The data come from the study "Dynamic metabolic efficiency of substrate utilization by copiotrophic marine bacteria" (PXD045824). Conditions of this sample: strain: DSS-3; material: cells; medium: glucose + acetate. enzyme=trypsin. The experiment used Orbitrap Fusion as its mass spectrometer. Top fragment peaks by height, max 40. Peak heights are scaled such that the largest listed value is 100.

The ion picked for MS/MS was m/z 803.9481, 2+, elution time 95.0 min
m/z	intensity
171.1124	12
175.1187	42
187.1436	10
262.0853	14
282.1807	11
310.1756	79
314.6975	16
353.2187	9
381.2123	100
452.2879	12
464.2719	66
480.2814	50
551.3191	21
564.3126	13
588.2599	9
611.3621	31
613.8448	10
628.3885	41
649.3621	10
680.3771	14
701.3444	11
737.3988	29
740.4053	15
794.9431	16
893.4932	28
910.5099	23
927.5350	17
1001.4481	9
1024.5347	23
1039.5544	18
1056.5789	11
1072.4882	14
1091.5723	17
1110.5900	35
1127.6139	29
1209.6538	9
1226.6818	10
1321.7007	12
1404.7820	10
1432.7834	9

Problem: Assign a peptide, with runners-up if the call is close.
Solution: (pyro)-QVVAVAEGIEPSRLR
Assignment confidence: 99%

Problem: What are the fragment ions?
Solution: 381.2123 is b4, 310.1756 is b3, 464.2719 is y8^2, 480.2814 is b5, 175.1187 is y1, 628.3885 is y5, 1110.5900 is y10-NH3, 611.3621 is y5-NH3, 1127.6139 is y10, 910.5099 is y8-NH3, 551.3191 is b6, 1039.5544 is y9-NH3, 927.5350 is y8, 794.9431 is precursor-H2O^2, 740.4053 is y6-NH3, 564.3126 is y10^2, 171.1124 is internal VA, 452.2879 is a5, 1056.5789 is y9, 282.1807 is a3, 613.8448 is y11^2, 1226.6818 is y11, 1404.7820 is a14, 649.3621 is y12^2, 353.2187 is a4, 1209.6538 is y11-NH3, 1432.7834 is b14

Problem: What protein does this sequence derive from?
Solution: Manganese ABC transporter, periplasmic protein (sitA, Q5LN46, Ruegeria pomeroyi), residues 101 to 115.

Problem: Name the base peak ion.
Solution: m/z 381.2123 corresponds to b4, i.e. the first 4 residues (QVVA), charge 1+.

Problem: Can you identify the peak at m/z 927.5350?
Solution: It is y8 at m/z 927.5350: the last 8 residues (GIEPSRLR), charge 1+.

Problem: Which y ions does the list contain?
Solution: y1, y5, y8, y9, y10, y11 and y12.